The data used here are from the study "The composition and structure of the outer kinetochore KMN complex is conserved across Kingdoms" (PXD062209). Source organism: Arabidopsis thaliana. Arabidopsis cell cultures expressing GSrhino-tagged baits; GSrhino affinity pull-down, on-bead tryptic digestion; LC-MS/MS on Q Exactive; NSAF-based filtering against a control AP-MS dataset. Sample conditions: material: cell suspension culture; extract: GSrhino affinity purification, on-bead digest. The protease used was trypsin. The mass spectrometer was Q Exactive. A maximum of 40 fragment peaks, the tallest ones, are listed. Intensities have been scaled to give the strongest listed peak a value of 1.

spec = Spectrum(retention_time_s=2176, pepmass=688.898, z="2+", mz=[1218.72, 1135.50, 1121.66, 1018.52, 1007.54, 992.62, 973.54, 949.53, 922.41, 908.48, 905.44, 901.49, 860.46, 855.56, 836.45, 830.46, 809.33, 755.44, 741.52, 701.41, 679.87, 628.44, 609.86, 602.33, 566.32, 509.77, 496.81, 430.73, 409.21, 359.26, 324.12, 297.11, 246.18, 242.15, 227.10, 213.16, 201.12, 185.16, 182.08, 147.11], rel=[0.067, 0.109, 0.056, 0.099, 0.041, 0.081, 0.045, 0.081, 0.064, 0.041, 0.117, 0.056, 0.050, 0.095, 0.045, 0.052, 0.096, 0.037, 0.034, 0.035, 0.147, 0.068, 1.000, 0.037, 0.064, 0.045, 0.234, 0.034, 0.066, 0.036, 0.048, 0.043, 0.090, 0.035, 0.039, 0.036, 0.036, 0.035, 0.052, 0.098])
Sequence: SAPEHNLGVLLVK
Confidence: almost certain
Calculated monoisotopic mass: 1375.7823 Da; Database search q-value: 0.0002; Observed mass: 1375.781 Da; Order taken from the database: S1-A2, G8-V9
Fragment ions:
* 147.11 = y(1)
* 185.16 = internal-VL-CO
* 213.16 = internal-VL
* 227.10 = internal-PE
* 246.18 = y(2)
* 359.26 = y(3)
* 496.81 = y(9)^2
* 509.77 = b(10)^2
* 609.86 = y(11)^2
* 628.44 = y(6)
* 741.52 = y(7)
* 855.56 = y(8)
* 905.44 = b(9)
* 992.62 = y(9)
* 1018.52 = b(10)
* 1121.66 = y(10)
* 1218.72 = y(11)